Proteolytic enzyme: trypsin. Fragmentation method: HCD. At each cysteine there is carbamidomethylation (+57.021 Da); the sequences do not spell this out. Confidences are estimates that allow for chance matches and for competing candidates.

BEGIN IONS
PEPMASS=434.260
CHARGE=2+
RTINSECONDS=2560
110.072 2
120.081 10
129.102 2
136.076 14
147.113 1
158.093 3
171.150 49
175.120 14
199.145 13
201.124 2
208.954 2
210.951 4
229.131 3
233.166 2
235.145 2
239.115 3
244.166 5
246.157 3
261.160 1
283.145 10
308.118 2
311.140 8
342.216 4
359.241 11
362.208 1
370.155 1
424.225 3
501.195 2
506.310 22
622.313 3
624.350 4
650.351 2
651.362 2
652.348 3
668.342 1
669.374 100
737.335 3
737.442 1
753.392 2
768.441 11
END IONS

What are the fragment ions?
y1	175.120
y2	246.157
y3	359.241
y4	506.310
y5	669.374
y6	768.441
b2	199.145
b3	362.208
y1-NH3	158.093
y2-NH3	229.131
y3-NH3	342.216
y5-NH3	652.348
a2	171.150
int FL-CO	233.166
int FL	261.160
int YF-CO	283.145
int YF	311.140
int YFL	424.225
immonium F	120.081
immonium Y	136.076

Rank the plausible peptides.
VVYFLAR
Confidence: near certain

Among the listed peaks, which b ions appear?
b2 and b3.

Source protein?
Sterol regulatory element-binding protein cleavage-activating protein (SCAP, Q12770), residues 506 to 512.

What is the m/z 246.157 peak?
The ion y2 accounts for m/z 246.157: the last 2 residues (AR), charge 1+.

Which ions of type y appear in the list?
y1, y2, y3, y4, y5 and y6.